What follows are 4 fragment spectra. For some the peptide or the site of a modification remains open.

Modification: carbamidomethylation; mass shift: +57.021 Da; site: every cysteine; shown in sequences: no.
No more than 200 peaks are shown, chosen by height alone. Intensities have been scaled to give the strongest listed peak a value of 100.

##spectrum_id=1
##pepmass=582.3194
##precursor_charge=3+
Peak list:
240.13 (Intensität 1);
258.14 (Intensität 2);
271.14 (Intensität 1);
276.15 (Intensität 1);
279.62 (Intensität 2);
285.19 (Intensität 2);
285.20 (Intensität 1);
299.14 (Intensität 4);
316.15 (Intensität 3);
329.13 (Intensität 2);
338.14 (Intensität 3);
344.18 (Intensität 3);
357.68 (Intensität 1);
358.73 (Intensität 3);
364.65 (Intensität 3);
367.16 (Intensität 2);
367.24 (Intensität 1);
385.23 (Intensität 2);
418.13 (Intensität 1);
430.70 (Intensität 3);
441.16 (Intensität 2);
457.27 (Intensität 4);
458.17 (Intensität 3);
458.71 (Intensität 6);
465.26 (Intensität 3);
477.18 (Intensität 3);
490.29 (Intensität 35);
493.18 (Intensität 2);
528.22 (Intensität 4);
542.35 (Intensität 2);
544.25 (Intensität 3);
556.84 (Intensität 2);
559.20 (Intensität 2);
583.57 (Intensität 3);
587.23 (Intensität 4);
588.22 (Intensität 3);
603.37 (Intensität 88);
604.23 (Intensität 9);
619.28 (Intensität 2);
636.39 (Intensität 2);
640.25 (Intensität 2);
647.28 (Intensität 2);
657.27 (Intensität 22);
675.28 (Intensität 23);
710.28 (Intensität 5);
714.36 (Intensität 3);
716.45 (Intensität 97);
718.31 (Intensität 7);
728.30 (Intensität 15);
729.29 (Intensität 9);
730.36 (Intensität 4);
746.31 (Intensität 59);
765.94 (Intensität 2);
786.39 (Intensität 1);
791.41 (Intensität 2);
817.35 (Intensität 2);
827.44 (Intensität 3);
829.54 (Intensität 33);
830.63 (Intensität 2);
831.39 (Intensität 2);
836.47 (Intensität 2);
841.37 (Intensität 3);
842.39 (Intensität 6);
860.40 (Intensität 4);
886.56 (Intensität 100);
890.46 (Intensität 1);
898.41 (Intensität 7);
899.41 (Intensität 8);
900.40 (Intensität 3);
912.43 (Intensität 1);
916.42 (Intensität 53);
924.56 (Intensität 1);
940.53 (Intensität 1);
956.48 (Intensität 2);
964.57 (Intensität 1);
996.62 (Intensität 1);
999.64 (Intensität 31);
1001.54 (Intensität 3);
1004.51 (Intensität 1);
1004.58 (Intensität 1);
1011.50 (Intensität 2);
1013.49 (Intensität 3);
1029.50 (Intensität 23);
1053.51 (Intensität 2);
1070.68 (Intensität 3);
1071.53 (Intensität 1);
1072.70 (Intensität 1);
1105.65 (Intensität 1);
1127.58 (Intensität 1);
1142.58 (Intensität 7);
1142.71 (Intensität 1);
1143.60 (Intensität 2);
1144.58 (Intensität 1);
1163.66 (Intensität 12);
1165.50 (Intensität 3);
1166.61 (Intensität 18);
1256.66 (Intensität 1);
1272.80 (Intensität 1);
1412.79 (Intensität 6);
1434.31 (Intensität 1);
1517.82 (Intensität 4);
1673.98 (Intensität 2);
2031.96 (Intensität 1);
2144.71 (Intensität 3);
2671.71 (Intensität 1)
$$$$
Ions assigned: 886.56 = y7, 716.45 = y5, 603.37 = y4, 746.31 = b7, 916.42 = b9, 490.29 = y3, 829.54 = y6, 999.64 = y8, 675.28 = b6, 1029.50 = b10, 657.27 = b6-H2O, 728.30 = b7-H2O, 729.29 = b7-NH3, 604.23 = b5, 899.41 = b9-H2O isotope, 898.41 = b9-H2O, 718.31 = a7, 1142.58 = b11, 457.27 = internal-LK[+86.0368]E, 358.73 = y5 2+, 1070.68 = y9, 458.17 = b4-H2O, 344.18 = internal-K[+86.0368]E, 258.14 = y2-H2O, 791.41 = b14-NH3 2+, 647.28 = a6, 271.14 = internal-QAA
Candidate: ESVCQAALGLILK[+86.0368]EK (prob. 90%)
Modified residues: hydroxyisobutyrylation on K13; Backbone bonds with an ion: 8 of 14; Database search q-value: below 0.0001; Neutral mass: 1743.936 Da

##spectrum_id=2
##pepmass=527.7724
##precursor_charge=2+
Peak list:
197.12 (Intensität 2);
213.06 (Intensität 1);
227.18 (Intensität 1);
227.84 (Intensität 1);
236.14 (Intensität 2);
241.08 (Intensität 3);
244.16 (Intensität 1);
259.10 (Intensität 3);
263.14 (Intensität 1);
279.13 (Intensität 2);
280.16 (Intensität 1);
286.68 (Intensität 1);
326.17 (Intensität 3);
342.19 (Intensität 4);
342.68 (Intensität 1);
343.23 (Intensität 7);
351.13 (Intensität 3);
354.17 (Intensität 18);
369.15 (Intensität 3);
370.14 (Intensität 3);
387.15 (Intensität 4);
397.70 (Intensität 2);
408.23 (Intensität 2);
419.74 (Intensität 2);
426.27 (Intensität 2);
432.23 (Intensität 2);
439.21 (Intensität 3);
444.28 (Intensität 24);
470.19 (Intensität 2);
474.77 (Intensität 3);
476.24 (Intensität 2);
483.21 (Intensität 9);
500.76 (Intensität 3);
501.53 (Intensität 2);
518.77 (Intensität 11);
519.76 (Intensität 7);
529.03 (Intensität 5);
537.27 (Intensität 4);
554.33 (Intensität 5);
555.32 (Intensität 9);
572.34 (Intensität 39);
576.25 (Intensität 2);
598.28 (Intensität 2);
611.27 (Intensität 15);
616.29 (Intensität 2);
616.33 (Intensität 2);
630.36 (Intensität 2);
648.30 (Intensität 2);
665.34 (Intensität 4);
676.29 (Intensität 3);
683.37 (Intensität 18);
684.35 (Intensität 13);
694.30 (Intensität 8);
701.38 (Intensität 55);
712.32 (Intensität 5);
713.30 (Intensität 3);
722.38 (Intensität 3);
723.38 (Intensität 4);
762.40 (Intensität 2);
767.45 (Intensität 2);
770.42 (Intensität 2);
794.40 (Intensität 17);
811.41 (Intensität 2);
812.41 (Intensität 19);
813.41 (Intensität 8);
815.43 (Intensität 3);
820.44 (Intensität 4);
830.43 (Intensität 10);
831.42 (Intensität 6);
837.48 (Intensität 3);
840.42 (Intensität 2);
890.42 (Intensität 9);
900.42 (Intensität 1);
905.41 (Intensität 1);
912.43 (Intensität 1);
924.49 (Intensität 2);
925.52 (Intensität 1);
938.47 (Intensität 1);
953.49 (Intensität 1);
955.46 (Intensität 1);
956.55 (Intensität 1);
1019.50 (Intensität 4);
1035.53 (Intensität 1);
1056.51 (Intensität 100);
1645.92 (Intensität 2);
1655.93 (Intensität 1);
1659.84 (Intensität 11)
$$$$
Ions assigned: 701.38 = b5, 444.28 = b3, 683.37 = b5-H2O, 354.17 = y3, 611.27 = y5, 684.35 = b5-NH3, 518.77 = p-H2O 2+, 555.32 = b4-H2O, 694.30 = y6-H2O, 343.23 = b2, 712.32 = y6, 342.19 = b5-H2O 2+, 426.27 = b3-H2O, 342.68 = b5-NH3 2+
Candidate: K[+86.0368]KTEQTAY (prob. 50%) / KK[+86.0368]TEQTAY (prob. 25%) / K[+86.0368]KTQETAY (prob. 15%)
Neutral mass: 1053.530 Da

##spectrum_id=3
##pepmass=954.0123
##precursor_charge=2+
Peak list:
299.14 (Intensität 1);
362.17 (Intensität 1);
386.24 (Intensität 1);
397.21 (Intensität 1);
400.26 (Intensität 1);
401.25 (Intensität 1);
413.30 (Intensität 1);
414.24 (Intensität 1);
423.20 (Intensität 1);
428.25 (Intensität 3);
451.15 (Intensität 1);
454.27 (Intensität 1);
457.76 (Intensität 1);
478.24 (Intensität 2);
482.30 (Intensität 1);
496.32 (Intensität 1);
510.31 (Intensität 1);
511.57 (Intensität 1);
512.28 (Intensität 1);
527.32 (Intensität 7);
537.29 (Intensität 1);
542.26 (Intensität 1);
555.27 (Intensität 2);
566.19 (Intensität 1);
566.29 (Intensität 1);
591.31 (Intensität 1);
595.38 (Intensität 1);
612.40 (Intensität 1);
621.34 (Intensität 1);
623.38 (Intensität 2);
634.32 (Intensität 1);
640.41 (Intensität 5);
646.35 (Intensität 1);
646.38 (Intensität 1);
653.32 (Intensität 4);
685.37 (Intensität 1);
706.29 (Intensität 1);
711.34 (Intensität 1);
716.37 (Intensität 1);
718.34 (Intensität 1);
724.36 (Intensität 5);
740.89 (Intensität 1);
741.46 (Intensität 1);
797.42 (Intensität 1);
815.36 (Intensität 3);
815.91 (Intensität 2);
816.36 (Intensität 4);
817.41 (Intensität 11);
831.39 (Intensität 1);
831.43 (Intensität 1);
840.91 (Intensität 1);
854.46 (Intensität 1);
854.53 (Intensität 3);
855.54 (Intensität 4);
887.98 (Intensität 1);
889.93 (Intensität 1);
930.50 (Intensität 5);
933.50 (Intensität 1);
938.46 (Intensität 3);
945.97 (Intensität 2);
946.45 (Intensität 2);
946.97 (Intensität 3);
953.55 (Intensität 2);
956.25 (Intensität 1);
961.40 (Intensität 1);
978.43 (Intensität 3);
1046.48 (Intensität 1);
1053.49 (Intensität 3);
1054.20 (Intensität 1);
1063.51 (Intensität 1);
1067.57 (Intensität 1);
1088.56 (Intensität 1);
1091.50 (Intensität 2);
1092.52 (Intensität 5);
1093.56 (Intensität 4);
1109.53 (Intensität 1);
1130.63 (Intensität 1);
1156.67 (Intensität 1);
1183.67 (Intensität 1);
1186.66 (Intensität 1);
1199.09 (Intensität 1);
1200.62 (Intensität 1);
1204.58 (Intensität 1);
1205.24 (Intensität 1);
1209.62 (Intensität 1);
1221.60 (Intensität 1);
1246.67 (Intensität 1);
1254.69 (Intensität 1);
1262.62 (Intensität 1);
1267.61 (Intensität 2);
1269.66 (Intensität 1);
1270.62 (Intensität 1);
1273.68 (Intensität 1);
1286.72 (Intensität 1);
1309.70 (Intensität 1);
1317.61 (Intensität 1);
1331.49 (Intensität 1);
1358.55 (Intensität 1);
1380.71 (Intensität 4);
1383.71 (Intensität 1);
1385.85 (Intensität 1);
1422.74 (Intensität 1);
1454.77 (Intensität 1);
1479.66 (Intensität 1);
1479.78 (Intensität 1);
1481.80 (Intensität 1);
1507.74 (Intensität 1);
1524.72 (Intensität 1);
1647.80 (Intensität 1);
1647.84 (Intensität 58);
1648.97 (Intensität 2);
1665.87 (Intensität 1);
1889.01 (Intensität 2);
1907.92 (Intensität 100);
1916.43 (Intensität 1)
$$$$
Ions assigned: 527.32 = b5, 640.41 = b6, 724.36 = y6, 653.32 = y5, 1380.71 = y11, 428.25 = b4, 1053.49 = y9, 938.46 = y8, 854.53 = b7, 1267.61 = y10, 623.38 = b6-NH3, 1479.78 = y12, 566.29 = y4, 634.32 = y10 2+, 400.26 = a4, 612.40 = a6, 1254.69 = b11, 1183.67 = b10, 1067.57 = b9-NH3
Candidate: ISNIVIK[+86.0368]DDVASEVYR (prob. 40%) / none of these (prob. 60%)
Neutral mass: 1906.010 Da

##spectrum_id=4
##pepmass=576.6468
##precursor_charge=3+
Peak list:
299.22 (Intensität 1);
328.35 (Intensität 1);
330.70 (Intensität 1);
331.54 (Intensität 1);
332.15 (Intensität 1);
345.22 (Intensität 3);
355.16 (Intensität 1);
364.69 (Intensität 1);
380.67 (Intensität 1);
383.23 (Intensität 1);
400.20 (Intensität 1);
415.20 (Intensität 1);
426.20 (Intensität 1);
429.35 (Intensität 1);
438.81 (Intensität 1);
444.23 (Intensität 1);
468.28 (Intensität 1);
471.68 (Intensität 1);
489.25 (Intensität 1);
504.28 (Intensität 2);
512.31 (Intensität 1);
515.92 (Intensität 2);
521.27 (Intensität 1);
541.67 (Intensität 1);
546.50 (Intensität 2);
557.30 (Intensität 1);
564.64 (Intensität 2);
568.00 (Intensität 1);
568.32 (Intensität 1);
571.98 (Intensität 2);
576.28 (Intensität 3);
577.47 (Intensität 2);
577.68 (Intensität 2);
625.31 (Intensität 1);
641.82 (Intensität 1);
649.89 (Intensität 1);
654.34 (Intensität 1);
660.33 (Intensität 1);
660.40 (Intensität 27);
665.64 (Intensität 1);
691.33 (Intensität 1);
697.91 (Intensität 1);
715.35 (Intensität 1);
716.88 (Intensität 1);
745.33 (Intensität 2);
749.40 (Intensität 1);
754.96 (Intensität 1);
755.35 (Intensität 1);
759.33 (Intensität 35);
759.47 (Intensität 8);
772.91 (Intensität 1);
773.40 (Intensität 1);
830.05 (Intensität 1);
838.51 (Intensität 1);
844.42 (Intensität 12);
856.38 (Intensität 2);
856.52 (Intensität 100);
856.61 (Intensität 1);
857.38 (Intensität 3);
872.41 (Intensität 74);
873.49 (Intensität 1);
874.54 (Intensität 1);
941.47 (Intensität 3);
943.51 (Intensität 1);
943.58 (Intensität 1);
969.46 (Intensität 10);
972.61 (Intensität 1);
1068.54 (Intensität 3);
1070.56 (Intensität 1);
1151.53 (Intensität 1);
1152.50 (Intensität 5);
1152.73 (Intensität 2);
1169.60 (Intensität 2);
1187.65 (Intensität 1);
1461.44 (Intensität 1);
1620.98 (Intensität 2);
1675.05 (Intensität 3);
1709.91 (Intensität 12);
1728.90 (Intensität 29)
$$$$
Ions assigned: 856.52 = y7, 872.41 = b7, 759.33 = b6, 660.40 = y5, 844.42 = a7, 969.46 = b8, 759.47 = y6, 941.47 = a8, 1068.54 = b9, 345.22 = y3, 697.91 = y11-H2O 2+, 512.31 = internal-PVTK[+86.0368], 838.51 = y7-H2O, 330.70 = y5 2+, 426.20 = b4-H2O
Candidate: AEDKEWIPVTK[+86.0368]LGR (prob. 40%) / none of these (prob. 60%)
Neutral mass: 1726.919 Da

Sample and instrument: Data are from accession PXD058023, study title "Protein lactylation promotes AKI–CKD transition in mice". Organism(s): Mus musculus. The study asks whether protein lactylation drives the transition from acute kidney injury to chronic kidney disease in mice. Severe and moderate ischemic AKI models (35 or 25 min bilateral renal ischemia) were compared, and the lactylome of kidney tissue was profiled over time after injury. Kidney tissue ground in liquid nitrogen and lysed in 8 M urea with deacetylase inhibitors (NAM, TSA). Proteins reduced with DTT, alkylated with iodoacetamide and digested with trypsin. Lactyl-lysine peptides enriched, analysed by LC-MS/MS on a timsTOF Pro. Digestion protease: trypsin. Analysis was carried out on timsTOF Pro. The peak lists were processed by MaxQuant, which moves fragments of known charge to their 1+ m/z.